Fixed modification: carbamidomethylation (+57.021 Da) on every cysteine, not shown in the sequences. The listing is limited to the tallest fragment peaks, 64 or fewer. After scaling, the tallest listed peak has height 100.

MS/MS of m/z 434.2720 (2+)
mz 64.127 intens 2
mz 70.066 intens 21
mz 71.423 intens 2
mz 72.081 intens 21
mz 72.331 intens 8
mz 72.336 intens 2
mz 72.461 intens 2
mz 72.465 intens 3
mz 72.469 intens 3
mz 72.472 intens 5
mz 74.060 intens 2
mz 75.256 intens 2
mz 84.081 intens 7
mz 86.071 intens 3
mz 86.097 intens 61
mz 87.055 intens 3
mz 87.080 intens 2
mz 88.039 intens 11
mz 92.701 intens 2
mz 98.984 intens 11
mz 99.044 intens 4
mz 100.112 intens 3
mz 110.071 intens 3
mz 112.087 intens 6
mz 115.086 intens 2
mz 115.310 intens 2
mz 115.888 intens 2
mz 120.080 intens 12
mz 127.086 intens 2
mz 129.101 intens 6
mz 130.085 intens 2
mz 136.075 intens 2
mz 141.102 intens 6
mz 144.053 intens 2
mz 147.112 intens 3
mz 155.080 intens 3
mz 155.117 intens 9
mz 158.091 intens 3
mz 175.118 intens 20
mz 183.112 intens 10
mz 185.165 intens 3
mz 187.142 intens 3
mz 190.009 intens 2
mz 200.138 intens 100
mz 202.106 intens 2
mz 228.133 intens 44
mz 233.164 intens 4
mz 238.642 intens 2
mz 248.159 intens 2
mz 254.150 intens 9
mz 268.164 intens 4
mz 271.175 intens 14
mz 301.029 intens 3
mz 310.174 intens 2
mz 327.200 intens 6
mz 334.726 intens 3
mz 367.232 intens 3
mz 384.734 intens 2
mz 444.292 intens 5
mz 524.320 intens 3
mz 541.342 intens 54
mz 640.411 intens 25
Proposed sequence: NIVPGVIR, probability 95%
Formula: C39H70N12O10
Matched intensity: 71%
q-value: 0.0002
Observed mass: 866.529 Da
Order not shown by the fragments: N1-I2, G5-I7
Annotation: 70.066 = imm. P; 72.081 = imm. V; 86.097 = imm. L/I; 87.055 = a(1); 112.087 = imm. R-17; 127.086 = internal PG-28; 155.080 = internal PG; 158.091 = y(1)-17; 175.118 = y(1); 200.138 = a(2); 228.133 = b(2); 254.150 = internal VPG; 271.175 = y(5)^2+; 310.174 = b(3)-17; 327.200 = b(3); 367.232 = internal IVPG; 444.292 = y(4); 524.320 = y(5)-17; 541.342 = y(5); 640.411 = y(6)

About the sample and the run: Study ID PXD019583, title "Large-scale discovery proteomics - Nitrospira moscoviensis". Sample species: Nitrospira moscoviensis. Experimental condition: run type: fraction series; strain: M-1; genome: NZ_CP011801.1; material: cells; medium: NOB mineral salts medium with nitrite; setting: membrane bioreactor, steady state; extract: soluble protein fraction, high pH reversed-phase fractionated; fraction: high pH fraction 5. Digest: trypsin. The instrument in this experiment was Q Exactive.